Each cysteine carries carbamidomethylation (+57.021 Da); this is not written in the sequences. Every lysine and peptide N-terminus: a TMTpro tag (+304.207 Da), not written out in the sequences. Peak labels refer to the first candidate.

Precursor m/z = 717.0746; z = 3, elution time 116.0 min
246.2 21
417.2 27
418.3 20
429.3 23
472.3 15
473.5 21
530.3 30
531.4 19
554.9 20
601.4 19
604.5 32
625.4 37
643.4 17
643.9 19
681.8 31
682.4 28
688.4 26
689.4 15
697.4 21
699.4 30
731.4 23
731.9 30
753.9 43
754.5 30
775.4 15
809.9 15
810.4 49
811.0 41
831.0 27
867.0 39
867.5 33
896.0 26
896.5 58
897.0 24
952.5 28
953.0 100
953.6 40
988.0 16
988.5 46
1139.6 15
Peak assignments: y2 +AR = 246.2; y4 +LL = 472.3; y5 +E = 601.4; y6 +S = 688.4; b8++ = 625.4; b9++ +I = 681.8; b10++ +V = 731.9; b13++ +SEL = 896.0; b14++ +L = 953.0; b15++ +A = 988.5; y6 M+1 = 689.4
Assignment: IPAYELEEIVSELLAR
Confidence: 90%
PTMs: only the fixed ones | Molecular formula: C92[13C]7H162N20[15N]2O30 | Calculated mass: 2148.2003 Da | Mass error: +0.8 ppm | Share of listed intensity explained: 31% | Backbone bonds with an ion: 8 of 15 | Protein's organism: Streptomyces formicae

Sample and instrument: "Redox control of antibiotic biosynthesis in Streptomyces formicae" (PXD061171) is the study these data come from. Species of origin: Streptomyces formicae. Sample details: material: whole-cell biomass; medium: SFM agar; time: 5 days growth. The sample was digested using trypsin. For these measurements the instrument was Orbitrap Eclipse and fragmentation was done by CID. Expect fragment mass errors of up to 0.5 m/z.